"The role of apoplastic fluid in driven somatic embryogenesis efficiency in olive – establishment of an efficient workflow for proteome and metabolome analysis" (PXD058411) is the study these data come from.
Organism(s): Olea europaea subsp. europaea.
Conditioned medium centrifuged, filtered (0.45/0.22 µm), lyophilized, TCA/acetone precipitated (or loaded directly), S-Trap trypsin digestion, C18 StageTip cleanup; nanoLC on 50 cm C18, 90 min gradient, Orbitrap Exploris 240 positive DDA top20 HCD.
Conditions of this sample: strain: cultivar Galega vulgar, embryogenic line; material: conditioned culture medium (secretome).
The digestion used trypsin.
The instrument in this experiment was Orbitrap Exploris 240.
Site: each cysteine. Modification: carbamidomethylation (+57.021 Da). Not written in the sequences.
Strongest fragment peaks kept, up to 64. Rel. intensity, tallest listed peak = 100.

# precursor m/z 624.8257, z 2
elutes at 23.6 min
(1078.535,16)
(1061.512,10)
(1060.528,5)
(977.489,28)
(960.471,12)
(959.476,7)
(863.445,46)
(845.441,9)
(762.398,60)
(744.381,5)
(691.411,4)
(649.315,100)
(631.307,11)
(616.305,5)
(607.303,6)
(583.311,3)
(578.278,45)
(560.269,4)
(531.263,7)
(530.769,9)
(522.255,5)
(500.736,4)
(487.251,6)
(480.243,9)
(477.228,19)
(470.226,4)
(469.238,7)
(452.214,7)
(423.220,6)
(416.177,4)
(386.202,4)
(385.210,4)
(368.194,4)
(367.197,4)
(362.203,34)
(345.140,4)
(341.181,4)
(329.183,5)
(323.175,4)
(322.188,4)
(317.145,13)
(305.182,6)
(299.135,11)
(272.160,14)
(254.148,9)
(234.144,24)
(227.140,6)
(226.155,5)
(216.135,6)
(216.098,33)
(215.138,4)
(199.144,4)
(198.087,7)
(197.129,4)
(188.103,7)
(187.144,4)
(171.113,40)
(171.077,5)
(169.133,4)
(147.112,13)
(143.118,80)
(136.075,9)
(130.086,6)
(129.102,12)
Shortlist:
* GLTNTLATDGASK: 99%
Chemical formula: C51H89N15O21
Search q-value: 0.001
Source protein: Fasciclin-like arabinogalactan 1 (OLEA9_A015667, A0A8S0SSC1)
Position in protein: 268-280
Species: Olea europaea
Measured neutral mass: 1247.637 Da
Termini: one end was not made by the enzyme
Peak annotations:
- y1-H2O, 129.102
- y1-NH3, 130.086
- a2, 143.118
- y1, 147.112
- b2, 171.113
- int. LT-CO, 187.144
- int. TN-CO, 188.103
- int. LT-H2O, 197.129
- int. TN-H2O, 198.087
- int. LT, 215.138
- int. TN, 216.098
- y2-H2O, 216.135
- y2, 234.144
- b3-H2O, 254.148
- b3, 272.160
- int. TNT-H2O, 299.135
- y3, 305.182
- int. TNT, 317.145
- int. LTN, 329.183
- int. ATDG, 345.140
- y4, 362.203
- b4-H2O, 368.194
- b4, 386.202
- y9-H2O²⁺, 423.220
- b5-H2O, 469.238
- b5-NH3, 470.226
- y5, 477.228
- y10-H2O²⁺, 480.243
- b5, 487.251
- y11-H2O²⁺, 530.769
- y11-NH3²⁺, 531.263
- y6-H2O, 560.269
- y6, 578.278
- b6-NH3, 583.311
- precursor-NH3²⁺, 616.305
- y7-H2O, 631.307
- y7, 649.315
- y8-H2O, 744.381
- y8, 762.398
- y9-H2O, 845.441
- y9, 863.445
- y10-H2O, 959.476
- y10-NH3, 960.471
- y10, 977.489
- y11-H2O, 1060.528
- y11-NH3, 1061.512
- y11, 1078.535